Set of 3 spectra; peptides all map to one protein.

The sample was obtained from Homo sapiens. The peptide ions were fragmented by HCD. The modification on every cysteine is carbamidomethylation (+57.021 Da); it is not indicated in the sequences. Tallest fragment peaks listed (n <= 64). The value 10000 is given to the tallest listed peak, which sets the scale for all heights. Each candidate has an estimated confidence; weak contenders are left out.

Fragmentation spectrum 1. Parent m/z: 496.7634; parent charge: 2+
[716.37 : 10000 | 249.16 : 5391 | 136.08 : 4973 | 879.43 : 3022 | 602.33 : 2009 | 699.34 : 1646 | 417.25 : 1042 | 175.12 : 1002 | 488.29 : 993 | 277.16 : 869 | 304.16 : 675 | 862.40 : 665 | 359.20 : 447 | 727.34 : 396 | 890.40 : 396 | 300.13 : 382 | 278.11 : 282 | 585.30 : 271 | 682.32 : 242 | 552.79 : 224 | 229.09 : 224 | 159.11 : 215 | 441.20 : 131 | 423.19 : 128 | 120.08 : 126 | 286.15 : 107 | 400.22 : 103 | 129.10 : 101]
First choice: LYNNALER (firm)
Peak annotations: 716.37 -> y6; 249.16 -> a2; 136.08 -> immonium Y; 879.43 -> y7; 602.33 -> y5; 699.34 -> y6-17; 417.25 -> y3; 175.12 -> y1; 277.16 -> b2; 304.16 -> y2; 862.40 -> y7-17; 300.13 -> int. NNA; 278.11 -> int. YN; 585.30 -> y5-17; 229.09 -> int. NN; 286.15 -> y2-18; 400.22 -> y3-17

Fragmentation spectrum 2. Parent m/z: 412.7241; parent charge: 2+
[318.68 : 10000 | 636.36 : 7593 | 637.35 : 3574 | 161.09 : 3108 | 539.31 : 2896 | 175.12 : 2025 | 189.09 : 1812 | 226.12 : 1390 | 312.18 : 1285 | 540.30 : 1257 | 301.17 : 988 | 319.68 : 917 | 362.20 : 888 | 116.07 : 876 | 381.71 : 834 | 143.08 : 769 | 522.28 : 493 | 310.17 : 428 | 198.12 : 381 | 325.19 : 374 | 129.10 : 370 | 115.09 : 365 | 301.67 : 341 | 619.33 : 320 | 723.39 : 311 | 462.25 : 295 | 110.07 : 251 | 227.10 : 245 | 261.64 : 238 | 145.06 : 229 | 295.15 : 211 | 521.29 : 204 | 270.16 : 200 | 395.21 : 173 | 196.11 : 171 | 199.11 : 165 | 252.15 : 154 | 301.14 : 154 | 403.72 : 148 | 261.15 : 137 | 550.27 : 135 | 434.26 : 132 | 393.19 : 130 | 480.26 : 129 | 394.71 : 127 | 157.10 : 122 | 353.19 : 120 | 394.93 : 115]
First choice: TSPQVHR (firm)
Peak annotations: 318.68 -> y5(2+); 636.36 -> y5; 161.09 -> a2; 539.31 -> y4; 175.12 -> y1; 189.09 -> b2; 226.12 -> int. PQ; 312.18 -> y2; 362.20 -> y6(2+); 522.28 -> y4-17; 310.17 -> y5-17(2+); 198.12 -> int. PQ-28; 325.19 -> int. PQV; 619.33 -> y5-17; 723.39 -> y6; 462.25 -> int. PQVH; 110.07 -> immonium H; 261.64 -> y4-17(2+); 295.15 -> y2-17; 521.29 -> y4-18; 270.16 -> y4(2+); 403.72 -> precursor-18(2+); 353.19 -> y6-18(2+)

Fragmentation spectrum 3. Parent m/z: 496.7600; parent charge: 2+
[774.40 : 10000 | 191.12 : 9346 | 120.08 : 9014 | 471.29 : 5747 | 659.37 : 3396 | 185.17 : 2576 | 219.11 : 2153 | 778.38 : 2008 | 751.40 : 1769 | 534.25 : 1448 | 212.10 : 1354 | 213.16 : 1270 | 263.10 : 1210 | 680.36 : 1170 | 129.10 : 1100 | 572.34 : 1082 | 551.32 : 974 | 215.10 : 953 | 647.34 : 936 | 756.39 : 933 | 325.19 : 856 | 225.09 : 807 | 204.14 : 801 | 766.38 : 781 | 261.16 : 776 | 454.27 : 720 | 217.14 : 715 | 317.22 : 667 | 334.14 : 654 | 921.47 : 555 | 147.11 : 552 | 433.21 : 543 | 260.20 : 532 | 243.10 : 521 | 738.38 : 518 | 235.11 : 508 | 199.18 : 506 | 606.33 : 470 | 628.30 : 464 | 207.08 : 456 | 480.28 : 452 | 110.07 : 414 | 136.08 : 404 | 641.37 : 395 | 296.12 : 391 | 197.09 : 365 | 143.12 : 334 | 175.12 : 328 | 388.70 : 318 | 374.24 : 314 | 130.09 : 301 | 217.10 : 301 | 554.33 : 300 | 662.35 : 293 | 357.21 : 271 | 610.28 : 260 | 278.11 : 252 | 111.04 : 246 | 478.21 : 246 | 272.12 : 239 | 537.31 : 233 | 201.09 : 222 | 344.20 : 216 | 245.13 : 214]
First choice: AFDSTPNLK (firm)
Peak annotations: 774.40 -> y7; 191.12 -> a2; 120.08 -> immonium F; 471.29 -> y4; 659.37 -> y6; 219.11 -> b2; 212.10 -> int. PN; 263.10 -> int. FD; 129.10 -> y1-18; 572.34 -> y5; 756.39 -> y7-18; 325.19 -> int. PNL; 454.27 -> y4-17; 334.14 -> b3; 921.47 -> y8; 147.11 -> y1; 260.20 -> y2; 235.11 -> int. FD-28; 641.37 -> y6-18; 374.24 -> y3; 130.09 -> y1-17; 554.33 -> y5-18; 357.21 -> y3-17

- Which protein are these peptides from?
  Podocan (PODN, Q7Z5L7).

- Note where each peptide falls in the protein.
  LYNNALER (366-373), TSPQVHR (417-423), AFDSTPNLK (541-549).

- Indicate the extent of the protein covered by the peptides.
  4%, that is 24 of 613 residues.